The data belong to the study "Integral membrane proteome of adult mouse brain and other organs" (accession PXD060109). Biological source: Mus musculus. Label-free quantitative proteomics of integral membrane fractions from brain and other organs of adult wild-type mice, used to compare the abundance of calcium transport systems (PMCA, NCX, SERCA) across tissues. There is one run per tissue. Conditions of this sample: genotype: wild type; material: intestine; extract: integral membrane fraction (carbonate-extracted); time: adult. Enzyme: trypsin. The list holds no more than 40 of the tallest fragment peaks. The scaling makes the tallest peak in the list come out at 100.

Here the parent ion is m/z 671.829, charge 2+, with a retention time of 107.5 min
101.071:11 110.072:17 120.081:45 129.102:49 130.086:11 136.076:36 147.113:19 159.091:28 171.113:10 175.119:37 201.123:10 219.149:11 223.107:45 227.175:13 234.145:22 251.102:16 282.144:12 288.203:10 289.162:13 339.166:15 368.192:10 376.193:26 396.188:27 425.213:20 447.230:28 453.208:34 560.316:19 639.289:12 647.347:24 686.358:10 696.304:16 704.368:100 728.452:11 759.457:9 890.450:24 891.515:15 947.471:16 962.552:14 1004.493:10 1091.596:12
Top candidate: [Gln->pyro-Glu]-QGLGGGWGSLASGGR 0.99
Modifications: cyclisation to pyroglutamate on the N-terminus
Elemental formula: C57H87N19O19
Calculated monoisotopic mass: 1341.6426 Da
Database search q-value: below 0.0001
Taxon: Mus musculus
Measured neutral mass: 1341.643 Da
Order taken from the database: Q1-L3
Fragment matches: imm. Q = 101.071, imm. W = 159.091, int. GL = 171.113, y1 = 175.119, int. SL = 201.123, b3 = 282.144, y3 = 289.162, b4 = 339.166, a5 = 368.192, y4 = 376.193, b5 = 396.188, a6 = 425.213, y5 = 447.230, b6 = 453.208, y6 = 560.316, b7 = 639.289, y7 = 647.347, y8-H2O = 686.358, b8 = 696.304, y8 = 704.368, y9 = 890.450, y10 = 947.471, y11 = 1004.493